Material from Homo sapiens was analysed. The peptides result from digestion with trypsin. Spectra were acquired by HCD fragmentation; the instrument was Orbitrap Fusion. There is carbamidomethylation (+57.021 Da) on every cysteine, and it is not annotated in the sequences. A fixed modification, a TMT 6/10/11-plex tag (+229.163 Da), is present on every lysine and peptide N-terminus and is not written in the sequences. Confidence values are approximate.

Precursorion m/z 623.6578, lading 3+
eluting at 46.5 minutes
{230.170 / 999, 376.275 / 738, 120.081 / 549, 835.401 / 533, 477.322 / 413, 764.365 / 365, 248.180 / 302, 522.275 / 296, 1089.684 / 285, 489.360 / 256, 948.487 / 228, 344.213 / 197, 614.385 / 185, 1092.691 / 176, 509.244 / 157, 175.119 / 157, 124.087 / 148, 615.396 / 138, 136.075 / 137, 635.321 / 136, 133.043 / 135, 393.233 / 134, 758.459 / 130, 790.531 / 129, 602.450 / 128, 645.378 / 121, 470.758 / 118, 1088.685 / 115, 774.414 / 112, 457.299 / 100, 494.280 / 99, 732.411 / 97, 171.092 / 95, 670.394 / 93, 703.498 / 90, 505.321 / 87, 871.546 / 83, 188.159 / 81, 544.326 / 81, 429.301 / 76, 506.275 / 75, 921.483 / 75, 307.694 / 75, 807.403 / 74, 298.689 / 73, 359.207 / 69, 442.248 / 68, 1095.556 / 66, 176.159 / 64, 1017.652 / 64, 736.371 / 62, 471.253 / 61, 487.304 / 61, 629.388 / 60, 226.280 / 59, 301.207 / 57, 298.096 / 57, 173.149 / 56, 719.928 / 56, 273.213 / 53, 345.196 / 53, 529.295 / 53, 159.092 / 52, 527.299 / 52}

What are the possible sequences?
EFEEALFCHTK (prob. 99%)

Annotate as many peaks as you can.
m/z 376.275: y1
m/z 477.322: y2
m/z 614.385: y3
m/z 307.694: y3(2+)
m/z 774.414: y4
m/z 921.483: y5
m/z 506.275: b2
m/z 635.321: b3
m/z 764.365: b4
m/z 835.401: b5
m/z 948.487: b6
m/z 1095.556: b7
m/z 298.689: y3-H2O(2+)
m/z 736.371: a4
m/z 807.403: a5
m/z 120.081: Imm-F
m/z 133.043: Imm-C(cam)
m/z 230.170: intact tag